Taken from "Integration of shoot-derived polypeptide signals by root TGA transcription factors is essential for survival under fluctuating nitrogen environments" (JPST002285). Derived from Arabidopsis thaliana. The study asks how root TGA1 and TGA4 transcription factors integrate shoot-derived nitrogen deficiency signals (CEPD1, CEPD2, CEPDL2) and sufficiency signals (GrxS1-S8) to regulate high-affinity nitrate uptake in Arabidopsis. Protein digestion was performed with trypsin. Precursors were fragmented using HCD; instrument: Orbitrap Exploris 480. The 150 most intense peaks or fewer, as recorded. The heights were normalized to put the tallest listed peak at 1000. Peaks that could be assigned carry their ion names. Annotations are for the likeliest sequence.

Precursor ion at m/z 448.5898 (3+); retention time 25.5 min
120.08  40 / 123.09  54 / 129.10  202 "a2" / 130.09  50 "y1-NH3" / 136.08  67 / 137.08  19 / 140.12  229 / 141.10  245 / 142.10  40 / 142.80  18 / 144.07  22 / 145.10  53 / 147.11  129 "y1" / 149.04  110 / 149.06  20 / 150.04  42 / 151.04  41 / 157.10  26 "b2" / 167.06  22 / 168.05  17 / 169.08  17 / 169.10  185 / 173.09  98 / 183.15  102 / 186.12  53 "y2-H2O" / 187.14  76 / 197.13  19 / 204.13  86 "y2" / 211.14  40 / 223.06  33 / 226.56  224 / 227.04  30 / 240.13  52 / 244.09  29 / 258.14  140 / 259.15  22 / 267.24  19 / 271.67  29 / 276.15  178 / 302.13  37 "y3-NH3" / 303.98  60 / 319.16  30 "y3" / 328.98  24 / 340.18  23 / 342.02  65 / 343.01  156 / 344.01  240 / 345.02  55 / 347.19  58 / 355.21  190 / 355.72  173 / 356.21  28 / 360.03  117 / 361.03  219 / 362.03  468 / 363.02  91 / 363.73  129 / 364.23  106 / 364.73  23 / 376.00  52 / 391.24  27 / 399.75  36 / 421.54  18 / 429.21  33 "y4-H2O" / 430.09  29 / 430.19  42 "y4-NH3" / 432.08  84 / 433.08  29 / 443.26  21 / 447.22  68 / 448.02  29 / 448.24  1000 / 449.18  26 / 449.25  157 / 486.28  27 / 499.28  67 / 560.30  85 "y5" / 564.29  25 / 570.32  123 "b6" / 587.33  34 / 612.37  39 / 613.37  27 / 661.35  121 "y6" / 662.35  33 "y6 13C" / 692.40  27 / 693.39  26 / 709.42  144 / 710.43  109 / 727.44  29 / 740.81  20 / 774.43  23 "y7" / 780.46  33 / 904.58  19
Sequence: VGKEGVITIQDGK
How sure: confident
Mods: none; Molecular formula: C58H102N16O20; Calculated monoisotopic mass: 1342.7456 Da; Precursor mass error: +1.4 ppm; Explained intensity: 14%; Bond coverage: 7 of 12; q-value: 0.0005; Observed mass: 1342.748 Da; Order not shown by the fragments: V1-G2, K3-V6, I9-Q10